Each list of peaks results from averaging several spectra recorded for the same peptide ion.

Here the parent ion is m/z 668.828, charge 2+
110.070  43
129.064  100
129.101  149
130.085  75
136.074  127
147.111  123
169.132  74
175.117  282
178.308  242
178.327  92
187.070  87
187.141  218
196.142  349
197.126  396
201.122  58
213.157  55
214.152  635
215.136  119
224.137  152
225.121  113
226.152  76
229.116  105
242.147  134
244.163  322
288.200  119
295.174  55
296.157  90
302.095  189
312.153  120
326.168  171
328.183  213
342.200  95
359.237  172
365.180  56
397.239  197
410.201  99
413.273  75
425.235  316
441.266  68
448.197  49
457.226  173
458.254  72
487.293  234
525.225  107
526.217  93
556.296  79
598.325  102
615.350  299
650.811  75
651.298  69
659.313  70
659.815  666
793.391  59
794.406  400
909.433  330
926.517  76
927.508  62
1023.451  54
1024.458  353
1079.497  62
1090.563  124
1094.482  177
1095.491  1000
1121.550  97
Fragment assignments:
175.117 y1
288.200 y2
359.237 y3
487.293 y4
615.350 y5
794.406 y6
909.433 y7
1024.458 y8
1095.491 y9
242.147 b2
598.325 y5-17
224.137 b2-18
225.121 b2-17
295.174 b3-18
296.157 b3-17
410.201 b4-18
525.225 b5-18
214.152 a2
659.815 prec-18^2+
187.070 internal AD
302.095 internal ADD
136.074 imm. Y
Rank 1: QIADDY[Oxidation]QQALR
Certainty: 99%
Close rivals: nothing close
PTMs: oxidation on Y6 | Share of listed intensity explained: 52% | Protein match: 6-phosphogluconate dehydrogenase, decarboxylating (gnd, P00350) | Residues: 395-405 | Taxon: Escherichia coli

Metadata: Organism(s): Escherichia coli. Ions fragmented via HCD.